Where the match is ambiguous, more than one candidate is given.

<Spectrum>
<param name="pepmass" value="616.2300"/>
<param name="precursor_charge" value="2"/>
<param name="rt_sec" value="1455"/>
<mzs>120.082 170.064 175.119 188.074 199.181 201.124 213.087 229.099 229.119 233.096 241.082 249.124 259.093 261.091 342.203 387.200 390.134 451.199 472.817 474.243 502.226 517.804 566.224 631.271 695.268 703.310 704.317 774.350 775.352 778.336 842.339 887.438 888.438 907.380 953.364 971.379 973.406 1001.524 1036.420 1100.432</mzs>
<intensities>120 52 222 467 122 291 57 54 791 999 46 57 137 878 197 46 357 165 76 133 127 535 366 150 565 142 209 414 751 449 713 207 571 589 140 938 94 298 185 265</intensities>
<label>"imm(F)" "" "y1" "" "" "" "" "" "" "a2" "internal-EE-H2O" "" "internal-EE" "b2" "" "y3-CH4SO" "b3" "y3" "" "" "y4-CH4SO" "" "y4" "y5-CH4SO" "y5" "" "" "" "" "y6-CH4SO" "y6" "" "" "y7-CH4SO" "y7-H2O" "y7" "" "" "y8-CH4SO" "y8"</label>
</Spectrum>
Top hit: MEEFEDM[+15.9949]ER (good, 90%)
Modified residues: oxidation on M7
Theoretical neutral mass: 1230.4533 Da
Precursor error: -6.4 ppm
Share of listed intensity explained: 57%
Source protein: Gamma-interferon-inducible lysosomal thiol reductase (IFI30, P13284)
Residues: 149-157
Neutral mass: 1230.445 Da

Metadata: The material is from Homo sapiens. Fragmented by HCD.